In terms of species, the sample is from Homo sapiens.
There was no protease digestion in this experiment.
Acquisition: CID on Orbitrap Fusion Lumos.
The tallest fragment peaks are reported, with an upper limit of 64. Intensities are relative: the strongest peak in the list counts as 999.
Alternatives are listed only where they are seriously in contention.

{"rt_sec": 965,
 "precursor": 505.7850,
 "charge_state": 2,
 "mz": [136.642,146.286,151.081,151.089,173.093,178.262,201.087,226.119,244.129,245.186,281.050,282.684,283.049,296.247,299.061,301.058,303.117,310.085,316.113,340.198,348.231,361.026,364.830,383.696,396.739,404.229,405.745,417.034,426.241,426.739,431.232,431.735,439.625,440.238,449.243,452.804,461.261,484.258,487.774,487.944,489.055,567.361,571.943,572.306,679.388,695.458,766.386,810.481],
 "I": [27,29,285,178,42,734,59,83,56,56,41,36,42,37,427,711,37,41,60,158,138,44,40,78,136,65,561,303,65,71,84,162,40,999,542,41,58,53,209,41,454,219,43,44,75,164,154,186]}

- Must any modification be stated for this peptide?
  No, none.

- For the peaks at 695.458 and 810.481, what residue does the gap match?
  gap=115.023; residue=aspartate (D); residue mass=115.027

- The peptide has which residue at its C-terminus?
  L/I, leucine or isoleucine.

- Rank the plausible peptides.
  AEDKKGHLI (firm)

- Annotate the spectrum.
  173.09 (a2), 201.09 (b2), 245.19 (y2), 316.11 (b3), 348.23 (y6++), 383.70 (b7++), 396.74 (y7-H2O++), 405.75 (y7++), 431.23 (b8-H2O++), 440.24 (b8++), 461.26 (y8-H2O++), 567.36 (y5), 572.31 (b5), 695.46 (y6), 766.39 (b7), 810.48 (y7)

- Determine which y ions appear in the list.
  y2, y5, y6 and y7.